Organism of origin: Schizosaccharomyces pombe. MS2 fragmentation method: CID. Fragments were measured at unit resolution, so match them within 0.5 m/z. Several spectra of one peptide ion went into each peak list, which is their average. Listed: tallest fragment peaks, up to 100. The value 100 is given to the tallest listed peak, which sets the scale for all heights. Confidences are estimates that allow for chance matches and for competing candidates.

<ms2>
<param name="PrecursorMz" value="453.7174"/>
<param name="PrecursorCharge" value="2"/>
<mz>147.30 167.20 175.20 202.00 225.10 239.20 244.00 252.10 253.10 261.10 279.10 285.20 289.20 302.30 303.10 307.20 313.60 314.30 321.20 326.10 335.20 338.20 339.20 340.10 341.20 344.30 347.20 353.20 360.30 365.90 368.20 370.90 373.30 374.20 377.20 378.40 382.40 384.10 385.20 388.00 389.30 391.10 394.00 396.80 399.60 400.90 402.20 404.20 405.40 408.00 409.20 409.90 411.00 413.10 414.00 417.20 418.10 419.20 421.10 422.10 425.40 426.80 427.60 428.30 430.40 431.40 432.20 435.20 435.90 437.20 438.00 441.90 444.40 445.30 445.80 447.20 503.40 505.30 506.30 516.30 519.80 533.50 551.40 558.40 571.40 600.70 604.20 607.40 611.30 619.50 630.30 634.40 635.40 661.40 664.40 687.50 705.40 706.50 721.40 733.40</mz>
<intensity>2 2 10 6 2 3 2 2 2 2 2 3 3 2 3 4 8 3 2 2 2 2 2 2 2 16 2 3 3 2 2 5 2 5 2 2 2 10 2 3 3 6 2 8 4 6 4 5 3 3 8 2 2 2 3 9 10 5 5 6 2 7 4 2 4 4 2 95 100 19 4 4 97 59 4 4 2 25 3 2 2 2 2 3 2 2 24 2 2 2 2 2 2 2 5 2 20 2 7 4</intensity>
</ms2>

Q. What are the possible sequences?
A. NSTVTNDR
ID confidence: high

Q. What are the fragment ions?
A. 444.40 parent-H2O^2+, 505.30 y4, 604.20 y5, 705.40 y6, 344.30 y6-H2O^2+, 175.20 y1, 396.80 y7^2+, 404.20 y3, 402.20 b4, 303.10 b3, 285.20 b3-H2O, 506.30 y4 M+1, 706.50 y6 M+1

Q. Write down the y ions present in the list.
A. y1, y3, y4, y5, y6 and y7.

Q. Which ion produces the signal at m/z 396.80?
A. m/z: 396.80 | Ion: y7^2+ | Description: the last 7 residues (STVTNDR), charge 2+

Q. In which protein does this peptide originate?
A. Protein sum2 (sum2, Q9HGL3), residues 262 to 269.

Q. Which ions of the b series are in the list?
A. b3 and b4.